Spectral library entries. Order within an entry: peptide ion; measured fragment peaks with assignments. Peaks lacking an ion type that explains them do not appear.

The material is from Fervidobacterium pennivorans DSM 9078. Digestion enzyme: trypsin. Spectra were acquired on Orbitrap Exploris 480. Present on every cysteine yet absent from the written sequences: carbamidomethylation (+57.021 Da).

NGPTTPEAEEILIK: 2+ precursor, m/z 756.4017
Masse 129.102 Int. 17 y1-H2O
Masse 130.086 Int. 6 y1-NH3
Masse 147.113 Int. 15 y1
Masse 172.071 Int. 5 b2
Masse 238.119 Int. 10 internal GPT-H2O
Masse 252.098 Int. 7 b3-NH3
Masse 256.128 Int. 7 internal GPT
Masse 260.197 Int. 9 y2
Masse 269.124 Int. 12 b3
Masse 353.145 Int. 7 b4-NH3
Masse 373.280 Int. 7 y3
Masse 454.196 Int. 5 b5-NH3
Masse 486.365 Int. 5 y4
Masse 521.296 Int. 11 y9^2
Masse 669.308 Int. 21 internal PEAEEI
Masse 815.494 Int. 9 y7
Masse 944.528 Int. 6 y8
Masse 1041.587 Int. 100 y9
Masse 1142.635 Int. 12 y10
Masse 1243.682 Int. 8 y11
Chance of being right: 0.99

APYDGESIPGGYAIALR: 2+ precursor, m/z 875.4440
Masse 136.076 Int. 9 immonium Y
Masse 141.102 Int. 12 a2
Masse 169.097 Int. 13 b2
Masse 175.119 Int. 6 y1
Masse 233.129 Int. 6 internal PY-CO
Masse 261.124 Int. 4 internal PY
Masse 288.203 Int. 1 y2
Masse 302.098 Int. 1 internal DGE
Masse 332.160 Int. 3 b3
Masse 359.240 Int. 3 y3
Masse 376.150 Int. 12 internal PYD
Masse 433.172 Int. 3 internal PYDG
Masse 446.204 Int. 2 internal PGGYA
Masse 447.190 Int. 6 b4
Masse 472.322 Int. 1 y4
Masse 504.209 Int. 2 b5
Masse 543.363 Int. 1 y5
Masse 559.290 Int. 2 internal PGGYAI
Masse 562.214 Int. 9 internal PYDGE
Masse 605.257 Int. 3 a6
Masse 615.241 Int. 2 b6-H2O
Masse 633.251 Int. 5 b6
Masse 649.248 Int. 3 internal PYDGES
Masse 692.287 Int. 1 a7
Masse 702.272 Int. 6 b7-H2O
Masse 720.283 Int. 4 b7
Masse 805.373 Int. 4 a8
Masse 815.357 Int. 4 b8-H2O
Masse 820.468 Int. 4 y8
Masse 833.371 Int. 2 b8
Masse 839.921 Int. 1 y16^2
Masse 900.496 Int. 3 y9-NH3
Masse 917.520 Int. 100 y9
Masse 1030.605 Int. 8 y10
Masse 1117.637 Int. 18 y11
Masse 1246.677 Int. 4 y12
Masse 1303.700 Int. 12 y13
Masse 1418.728 Int. 11 y14
Masse 1581.792 Int. 7 y15
Chance of being right: 0.99